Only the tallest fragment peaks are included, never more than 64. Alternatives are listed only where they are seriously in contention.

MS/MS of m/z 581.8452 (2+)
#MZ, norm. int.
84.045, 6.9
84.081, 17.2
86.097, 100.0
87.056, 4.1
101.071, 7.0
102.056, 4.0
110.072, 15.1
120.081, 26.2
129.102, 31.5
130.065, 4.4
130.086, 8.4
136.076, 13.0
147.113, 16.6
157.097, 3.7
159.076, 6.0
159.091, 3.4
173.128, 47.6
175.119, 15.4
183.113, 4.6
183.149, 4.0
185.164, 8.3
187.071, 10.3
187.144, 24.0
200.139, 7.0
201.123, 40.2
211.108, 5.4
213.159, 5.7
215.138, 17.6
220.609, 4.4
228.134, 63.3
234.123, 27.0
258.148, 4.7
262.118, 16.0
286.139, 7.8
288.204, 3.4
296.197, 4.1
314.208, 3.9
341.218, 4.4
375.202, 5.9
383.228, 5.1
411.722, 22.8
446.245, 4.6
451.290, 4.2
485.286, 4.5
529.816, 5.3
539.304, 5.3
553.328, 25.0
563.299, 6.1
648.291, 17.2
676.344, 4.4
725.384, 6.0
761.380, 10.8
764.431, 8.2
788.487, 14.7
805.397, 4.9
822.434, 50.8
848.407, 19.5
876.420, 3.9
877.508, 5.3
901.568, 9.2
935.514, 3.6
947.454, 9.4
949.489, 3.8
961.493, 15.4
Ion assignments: 84.081 -> immonium K-NH3, 86.097 -> immonium L/I, 87.056 -> a1, 120.081 -> immonium F, 129.102 -> y1-H2O, 130.086 -> y1-NH3, 147.113 -> y1, 234.123 -> a2, 262.118 -> b2, 314.208 -> y3-NH3, 375.202 -> b3, 451.290 -> y8²⁺, 788.487 -> y7, 901.568 -> y8
Assignment: NFITIKDALK
Conf.: 85%
Elemental formula: C54H91N13O15 | Bonds covered: 3 of 9 | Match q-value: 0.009 | Protein's organism: Homo sapiens | Order not fixed by the main ion series: N1-F2, T4-L9

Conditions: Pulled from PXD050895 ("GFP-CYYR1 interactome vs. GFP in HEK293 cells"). Origin (species): Homo sapiens. Conditions of this sample: strain: HEK293; material: cell lysate; extract: GFP-Trap affinity pull-down. Protease used: trypsin. Instrument: Q Exactive HF-X, HCD.